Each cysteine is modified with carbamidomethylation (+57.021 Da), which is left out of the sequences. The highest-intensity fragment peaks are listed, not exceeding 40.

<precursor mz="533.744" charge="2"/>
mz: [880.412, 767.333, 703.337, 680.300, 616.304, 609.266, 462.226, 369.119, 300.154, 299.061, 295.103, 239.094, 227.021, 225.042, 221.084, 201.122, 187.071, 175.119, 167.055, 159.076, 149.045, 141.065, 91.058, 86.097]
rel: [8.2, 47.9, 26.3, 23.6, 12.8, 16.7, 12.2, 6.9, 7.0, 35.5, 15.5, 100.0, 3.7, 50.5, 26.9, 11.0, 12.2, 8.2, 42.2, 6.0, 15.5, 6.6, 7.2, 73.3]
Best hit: ADLSAM[Oxidation]SAER 0.99
Modifications: oxidation on M6
Formula: C41H71N13O18S
Matched intensity: 44%
Cleavages seen: 6 of 9
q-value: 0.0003
From protein: Serpin B9 (SERPINB9, P50453)
Protein positions: 298-307
Taxon: Homo sapiens
Peak assignments: 86.097 [imm. L/I] | 159.076 [a2] | 175.119 [y1] | 187.071 [b2] | 300.154 [b3] | 462.226 [y4] | 609.266 [y5] | 616.304 [y6-CH4SO] | 680.300 [y6] | 703.337 [y7-CH4SO] | 767.333 [y7] | 880.412 [y8]

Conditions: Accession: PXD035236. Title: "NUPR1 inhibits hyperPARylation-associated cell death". The analysed material came from Homo sapiens. Recorded for this sample: strain: MiaPaCa-2; material: cell lysate immunoprecipitate; treatment: glucose starvation; time: 24 h; extract: anti-GFP immunoprecipitation (GFP-Trap). Protease used: trypsin. Data were collected with HCD fragmentation on Q Exactive Plus.